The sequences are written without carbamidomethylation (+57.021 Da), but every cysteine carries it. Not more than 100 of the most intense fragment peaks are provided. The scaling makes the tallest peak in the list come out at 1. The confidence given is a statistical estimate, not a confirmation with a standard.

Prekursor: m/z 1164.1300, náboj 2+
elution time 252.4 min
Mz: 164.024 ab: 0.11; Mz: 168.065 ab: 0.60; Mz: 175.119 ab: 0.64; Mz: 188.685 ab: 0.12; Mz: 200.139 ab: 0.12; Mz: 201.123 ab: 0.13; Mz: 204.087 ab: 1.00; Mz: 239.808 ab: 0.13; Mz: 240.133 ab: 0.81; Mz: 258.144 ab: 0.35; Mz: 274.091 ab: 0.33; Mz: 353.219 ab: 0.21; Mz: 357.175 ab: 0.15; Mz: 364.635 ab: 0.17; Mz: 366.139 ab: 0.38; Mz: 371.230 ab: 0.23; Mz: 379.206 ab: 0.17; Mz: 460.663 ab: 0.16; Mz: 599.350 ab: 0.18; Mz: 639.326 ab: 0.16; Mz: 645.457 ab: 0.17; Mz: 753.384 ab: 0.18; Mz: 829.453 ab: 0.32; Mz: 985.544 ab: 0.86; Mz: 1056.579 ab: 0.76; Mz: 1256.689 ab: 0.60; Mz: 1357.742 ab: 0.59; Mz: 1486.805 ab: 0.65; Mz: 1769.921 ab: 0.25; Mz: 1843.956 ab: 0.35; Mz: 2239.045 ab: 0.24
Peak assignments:
y1 +R	175.119
y7	829.453
y9 +GV	985.544
y10 +A	1056.579
y12 +SL	1256.689
y13 +T	1357.742
y14 +E	1486.805
b3 +GTV	258.144
b4 +L	371.230
b3-H2O	240.133
b4-H2O	353.219
int(TV)	201.123
int(DLQ)	357.175
Assignment: GTVLLDLQETSLAGVANQLLDR with an M+1 precursor
Assignment confidence: tentative, 45%
Not ruled out: GTVLLDLQ[Deamidated]ETSLAGVANQLLDR [tentative, 45%]
Protein: Band 3 anion transport protein (SLC4A1, P02730)
Residues: 117-138
Species: Homo sapiens
Neutral mass: 2326.245 Da (M+1 peak)

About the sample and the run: The sample was taken from Homo sapiens. Recorded for this sample: material: colon mucosa biopsy (sigmoid); clinical group: ulcerative colitis (non-inflamed tissue); method: nanoLC C18, Q Exactive Plus, positive DDA, label-free. The enzyme used for digestion was trypsin. The fragments were produced by HCD.